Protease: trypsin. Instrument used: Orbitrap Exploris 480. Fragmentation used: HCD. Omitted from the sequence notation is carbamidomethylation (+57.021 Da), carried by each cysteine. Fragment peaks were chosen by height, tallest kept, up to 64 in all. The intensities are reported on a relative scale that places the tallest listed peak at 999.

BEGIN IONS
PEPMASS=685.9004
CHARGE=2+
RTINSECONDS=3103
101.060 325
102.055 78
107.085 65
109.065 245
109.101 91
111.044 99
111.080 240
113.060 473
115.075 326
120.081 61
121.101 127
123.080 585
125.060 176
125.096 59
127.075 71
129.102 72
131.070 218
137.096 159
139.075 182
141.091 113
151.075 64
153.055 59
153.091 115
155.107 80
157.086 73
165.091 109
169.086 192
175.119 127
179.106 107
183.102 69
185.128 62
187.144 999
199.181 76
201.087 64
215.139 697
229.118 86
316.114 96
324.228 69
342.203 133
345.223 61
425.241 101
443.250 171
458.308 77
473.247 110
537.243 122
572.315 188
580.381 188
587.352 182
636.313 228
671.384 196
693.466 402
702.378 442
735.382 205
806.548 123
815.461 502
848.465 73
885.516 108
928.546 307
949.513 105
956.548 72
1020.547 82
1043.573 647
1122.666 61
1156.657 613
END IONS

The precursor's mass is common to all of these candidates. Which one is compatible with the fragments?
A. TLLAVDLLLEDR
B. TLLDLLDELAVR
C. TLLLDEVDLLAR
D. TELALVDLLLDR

Best fit: B

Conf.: very high
Peak annotations: 102.055 imm. E, 175.119 y1, 187.144 a2, 215.139 b2, 342.203 int LLD, 345.223 y3, 425.241 b4-H2O, 443.250 b4, 458.308 y4, 587.352 y5, 702.378 y6, 815.461 y7, 928.546 y8, 1043.573 y9, 1156.657 y10